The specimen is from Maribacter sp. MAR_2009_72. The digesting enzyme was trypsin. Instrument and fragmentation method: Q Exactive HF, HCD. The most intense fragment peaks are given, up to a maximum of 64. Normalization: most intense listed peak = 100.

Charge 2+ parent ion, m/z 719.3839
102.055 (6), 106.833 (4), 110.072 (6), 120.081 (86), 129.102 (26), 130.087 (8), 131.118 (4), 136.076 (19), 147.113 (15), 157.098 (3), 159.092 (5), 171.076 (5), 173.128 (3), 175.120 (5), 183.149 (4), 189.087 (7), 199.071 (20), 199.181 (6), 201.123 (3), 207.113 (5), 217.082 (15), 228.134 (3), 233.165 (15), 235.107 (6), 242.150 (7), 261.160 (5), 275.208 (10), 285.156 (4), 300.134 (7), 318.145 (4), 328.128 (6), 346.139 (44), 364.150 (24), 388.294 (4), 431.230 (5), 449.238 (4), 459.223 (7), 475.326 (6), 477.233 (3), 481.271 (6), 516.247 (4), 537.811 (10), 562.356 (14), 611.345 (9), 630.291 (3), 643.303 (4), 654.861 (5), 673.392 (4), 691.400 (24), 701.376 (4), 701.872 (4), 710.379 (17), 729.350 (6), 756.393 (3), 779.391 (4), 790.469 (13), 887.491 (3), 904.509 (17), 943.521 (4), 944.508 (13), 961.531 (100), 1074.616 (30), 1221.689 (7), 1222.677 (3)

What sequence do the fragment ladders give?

For precursor m/z 719.3839 and charge 2+: neutral mass 1436.753 Da.

With water plus a proton (19.018) as the starting point, the y ladder from the C-terminus reads:
y1 147.113: +128.095 = K
y2 275.208: +128.095 = K
y3 388.294: +113.086 = L/I
y4 475.326: +87.032 = S
y5 562.356: +87.030 = S
y6 691.400: +129.044 = E
y7 790.469: +99.069 = V
y8 904.509: +114.040 = N
y9 961.531: +57.022 = G
y10 1074.616: +113.085 = L/I
y11 1221.689: +147.073 = F
Going from the last y ion to the whole peptide (MH+): 216.07 = maybe D + T, or E + S; order not shown

The b ions, taken from the N-terminus, build up from a proton (1.007):
b2 217.082: +216.075 = maybe C + L/I, or D + T, or E + S; order not shown
b3 364.150: +147.068 = F
b4 477.233: +113.083 = L/I

Together the steps give [216.075 Da]FLGNVESSLKK, with each open stretch written as its mass. Read L as L or I.

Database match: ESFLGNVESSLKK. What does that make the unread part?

ES weighs 216.075, for the gap of 216.075.
The whole peptide comes to 1436.751 Da, against 1436.753 measured.

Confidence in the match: secure, 99%
Identified fragments: 961.531 = y9, 120.081 = immonium F, 346.139 = b3-H2O, 1074.616 = y10, 129.102 = y1-H2O, 691.400 = y6, 364.150 = b3, 199.071 = b2-H2O, 904.509 = y8, 710.379 = precursor-H2O²⁺, 217.082 = b2, 147.113 = y1, 233.165 = int. FL-CO, 562.356 = y5, 790.469 = y7, 944.508 = y9-NH3, 537.811 = y10²⁺, 275.208 = y2, 611.345 = y11²⁺, 130.087 = y1-NH3, 1221.689 = y11, 459.223 = b4-H2O, 189.087 = a2, 475.326 = y4, 102.055 = a1, 481.271 = y9²⁺, 235.107 = int. SF, 729.350 = b7-H2O, 207.113 = int. SF-CO, 261.160 = int. FL, 654.861 = y12²⁺, 285.156 = int. LGN, 449.238 = a4, 943.521 = y9-H2O, 516.247 = b5-H2O, 673.392 = y6-H2O, 388.294 = y3, 201.123 = int. SL, 887.491 = y8-NH3, 173.128 = int. SL-CO, 477.233 = b4, 630.291 = b6-H2O